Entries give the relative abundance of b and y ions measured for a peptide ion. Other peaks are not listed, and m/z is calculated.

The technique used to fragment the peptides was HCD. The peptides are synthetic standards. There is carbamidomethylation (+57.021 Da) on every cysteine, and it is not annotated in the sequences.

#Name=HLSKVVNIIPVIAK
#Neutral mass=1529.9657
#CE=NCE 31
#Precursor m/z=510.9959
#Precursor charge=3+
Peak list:
147.113: 489 = y1 | 218.150: 222 = y2 | 251.150: 200 = b2 | 264.181: 111 = y5^2 | 283.176: 44 = b5^2 |
331.234: 133 = y3 | 332.711: 111 = b6^2 | 389.732: 67 = b7^2 | 430.302: 22 = y4 | 446.274: 400 = b8^2 |
502.816: 244 = b9^2 | 527.355: 1000 = y5 | 551.343: 89 = b10^2 | 565.346: 89 = b5 | 597.403: 244 = y11^2 |
600.877: 200 = b11^2 | 640.439: 311 = y6 | 640.919: 89 = y12^2 | 657.419: 22 = b12^2 | 664.414: 111 = b6 |
697.461: 67 = y13^2 | 753.523: 133 = y7 | 778.457: 44 = b7 | 867.566: 178 = y8 | 891.541: 89 = b8 |
966.635: 44 = y9 | 1004.625: 89 = b9
$$$$

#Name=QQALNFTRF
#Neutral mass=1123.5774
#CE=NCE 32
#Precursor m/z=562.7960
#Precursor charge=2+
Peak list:
166.086: 40 = y1 | 257.124: 110 = b2 | 322.187: 80 = y2 | 328.162: 60 = b3 | 423.235: 260 = y3 |
480.257: 330 = b8^2 | 570.303: 430 = y4 | 684.346: 1000 = y5 | 797.430: 430 = y6 | 868.468: 850 = y7 |
996.526: 60 = y8
$$$$

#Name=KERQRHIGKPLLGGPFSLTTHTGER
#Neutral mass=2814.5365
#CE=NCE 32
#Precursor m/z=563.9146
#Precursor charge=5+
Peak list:
175.119: 530 = y1 | 181.095: 20 = y3^2 | 300.148: 390 = y5^2 | 304.162: 50 = y2 | 349.706: 130 = b5^2 |
350.672: 230 = y6^2 | 361.183: 420 = y3 | 378.560: 90 = b9^3 | 401.196: 260 = y7^2 | 410.911: 260 = b10^3 |
414.246: 20 = b3 | 415.879: 480 = y11^3 | 418.236: 30 = b6^2 | 434.886: 60 = y12^3 | 448.605: 440 = b11^3 |
457.738: 130 = y8^2 | 462.231: 850 = y4 | 474.778: 50 = b7^2 | 486.300: 590 = b12^3 | 501.254: 510 = y9^2 |
503.289: 120 = b8^2 | 505.307: 60 = b13^3 | 524.314: 270 = b14^3 | 529.283: 50 = y15^3 | 561.634: 40 = y16^3 |
567.336: 1000 = b9^2 | 574.788: 440 = y10^2 | 599.290: 570 = y5 | 605.688: 140 = b16^3 | 615.863: 60 = b10^2 |
623.315: 450 = y11^2 | 634.699: 250 = b17^3 | 651.826: 220 = y12^2 | 672.405: 510 = b11^2 | 680.336: 890 = y13^2 |
700.337: 480 = y6 | 706.720: 40 = y20^3 | 728.947: 130 = b12^2 | 736.878: 210 = y14^2 | 757.457: 230 = b13^2 |
785.968: 410 = b14^2 | 801.385: 510 = y7 | 914.469: 180 = y8 | 1001.501: 210 = y9 | 1148.569: 50 = y10
$$$$

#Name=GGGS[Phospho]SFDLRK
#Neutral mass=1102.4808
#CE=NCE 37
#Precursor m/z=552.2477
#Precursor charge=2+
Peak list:
115.050: 210 = b2 | 147.113: 150 = y1 | 172.072: 110 = b3 | 303.214: 180 = y2 | 339.700: 40 = y5^2 |
383.216: 90 = y6^2 | 416.298: 1000 = y3 | 531.325: 710 = y4 | 678.393: 590 = y5 | 765.425: 290 = y6
$$$$

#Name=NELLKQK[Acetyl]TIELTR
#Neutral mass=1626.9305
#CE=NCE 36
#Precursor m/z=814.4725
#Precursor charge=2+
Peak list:
175.119: 150 = y1 | 244.093: 1000 = b2 | 276.167: 90 = y2 | 357.177: 810 = b3 | 389.251: 230 = y3 |
470.261: 40 = b4 | 518.293: 150 = y4 | 579.846: 240 = y9^2 | 631.377: 90 = y5 | 636.388: 80 = y10^2 |
692.930: 70 = y11^2 | 726.414: 30 = b6 | 732.425: 370 = y6 | 902.531: 580 = y7 | 1030.589: 920 = y8 |
1158.684: 840 = y9 | 1271.768: 410 = y10 | 1384.852: 110 = y11
$$$$

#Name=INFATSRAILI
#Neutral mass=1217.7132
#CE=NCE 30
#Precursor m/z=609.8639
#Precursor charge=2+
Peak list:
132.102: 200 = y1 | 228.134: 970 = b2 | 245.186: 590 = y2 | 375.203: 290 = b3 | 395.714: 60 = b7^2 |
431.233: 220 = b8^2 | 446.240: 30 = b4 | 487.775: 100 = b9^2 | 544.317: 50 = b10^2 | 585.408: 70 = y5 |
672.440: 210 = y6 | 773.488: 690 = y7 | 790.421: 40 = b7 | 844.525: 770 = y8 | 861.458: 360 = b8 |
974.542: 780 = b9 | 991.594: 1000 = y9 | 1087.626: 210 = b10 | 1105.636: 240 = y10
$$$$

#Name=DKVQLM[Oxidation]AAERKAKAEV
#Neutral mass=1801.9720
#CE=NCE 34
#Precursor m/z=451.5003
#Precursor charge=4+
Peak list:
118.086: 269 = y1 | 236.132: 45 = b4^2 | 244.129: 194 = b2 | 247.129: 30 = y2 | 292.674: 45 = b5^2 |
318.166: 15 = y3 | 343.198: 164 = b3 | 358.208: 15 = y10^3 | 444.915: 30 = y12^3 | 446.261: 90 = y4 |
453.247: 60 = b12^3 | 465.772: 104 = y8^2 | 471.256: 299 = b4 | 487.601: 45 = y13^3 | 501.291: 343 = y9^2 |
536.809: 1000 = y10^2 | 563.322: 30 = y15^3 | 584.340: 224 = b5 | 610.327: 313 = y11^2 | 645.393: 15 = y6 |
666.869: 75 = y12^2 | 730.898: 30 = y13^2
$$$$

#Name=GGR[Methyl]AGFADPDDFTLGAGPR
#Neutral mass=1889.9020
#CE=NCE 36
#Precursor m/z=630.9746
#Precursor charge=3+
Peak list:
175.119: 40 = y1 | 272.172: 40 = y2 | 285.167: 30 = b3 | 329.193: 120 = y3 | 356.204: 10 = b4 |
373.683: 20 = b8^2 | 400.230: 100 = y4 | 413.226: 20 = b5 | 422.209: 40 = b9^2 | 457.252: 700 = y5 |
537.236: 30 = b11^2 | 560.294: 90 = b6 | 570.336: 430 = y6 | 573.283: 30 = y11^2 | 610.770: 20 = b12^2 |
661.294: 10 = b13^2 | 671.383: 450 = y7 | 746.358: 1000 = b8 | 818.452: 190 = y8 | 933.479: 200 = y9 |
958.438: 60 = b10 | 1048.506: 140 = y10 | 1073.465: 190 = b11 | 1145.559: 60 = y11 | 1220.533: 10 = b12
$$$$

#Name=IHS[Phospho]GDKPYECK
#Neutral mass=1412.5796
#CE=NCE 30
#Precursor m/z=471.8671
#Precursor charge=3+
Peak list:
147.113: 148 = y1 | 251.150: 721 = b2 | 307.143: 558 = y2 | 348.655: 951 = y5^2 | 359.650: 82 = b6^2 |
408.176: 66 = b7^2 | 412.702: 164 = y6^2 | 436.186: 164 = y3 | 498.726: 115 = y8^2 | 554.229: 49 = b9^2 |
582.226: 311 = y9^2 | 590.197: 279 = b5 | 599.249: 394 = y4 | 650.755: 279 = y10^2 | 696.302: 1000 = y5 |
718.292: 131 = b6 | 824.397: 82 = y6
$$$$

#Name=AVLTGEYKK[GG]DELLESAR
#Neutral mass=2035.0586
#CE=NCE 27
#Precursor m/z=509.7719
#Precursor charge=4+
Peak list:
171.113: 370 = b2 | 175.119: 40 = y1 | 246.156: 20 = y2 | 284.197: 40 = b3 | 288.161: 50 = y5^2 |
333.188: 200 = y3 | 344.703: 20 = y6^2 | 385.245: 20 = b4 | 462.231: 560 = y4 | 551.281: 70 = y13^3 |
575.315: 450 = y5 | 584.964: 360 = y14^3 | 587.807: 30 = y9^2 | 597.644: 10 = b15^3 | 622.658: 570 = y15^3 |
651.854: 80 = y10^2 | 655.681: 20 = y16^3 | 688.399: 140 = y6 | 733.386: 230 = y11^2 | 734.372: 60 = b7 |
797.907: 100 = y12^2 | 826.418: 1000 = y13^2 | 876.942: 580 = y14^2 | 932.468: 40 = y8 | 933.484: 30 = y15^2 |
1174.606: 30 = y9
$$$$